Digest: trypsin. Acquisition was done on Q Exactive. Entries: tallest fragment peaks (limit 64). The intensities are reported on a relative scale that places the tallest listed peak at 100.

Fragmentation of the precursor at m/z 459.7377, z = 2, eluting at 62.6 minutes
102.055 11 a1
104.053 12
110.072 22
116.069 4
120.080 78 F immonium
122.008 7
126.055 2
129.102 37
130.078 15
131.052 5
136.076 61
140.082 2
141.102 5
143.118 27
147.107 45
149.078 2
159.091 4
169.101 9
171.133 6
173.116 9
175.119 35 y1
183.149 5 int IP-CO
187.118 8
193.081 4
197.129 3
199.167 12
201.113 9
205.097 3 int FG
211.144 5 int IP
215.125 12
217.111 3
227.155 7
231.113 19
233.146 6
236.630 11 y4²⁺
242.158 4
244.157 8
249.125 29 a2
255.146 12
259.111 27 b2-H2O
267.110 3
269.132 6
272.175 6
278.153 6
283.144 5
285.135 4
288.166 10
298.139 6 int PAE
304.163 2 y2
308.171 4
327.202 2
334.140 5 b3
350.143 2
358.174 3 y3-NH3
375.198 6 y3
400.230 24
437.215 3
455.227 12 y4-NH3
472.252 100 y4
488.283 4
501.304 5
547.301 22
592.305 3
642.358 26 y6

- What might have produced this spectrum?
  EFGIPAER, near certain, 99%

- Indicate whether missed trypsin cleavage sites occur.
  There are none.

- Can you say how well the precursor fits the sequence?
  We calculate m/z 459.7376, so the error is +0.2 ppm.

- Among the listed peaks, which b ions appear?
  b3.

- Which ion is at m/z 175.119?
  The identity of the m/z 175.119 peak is y1: the last residue (R), charge 1+.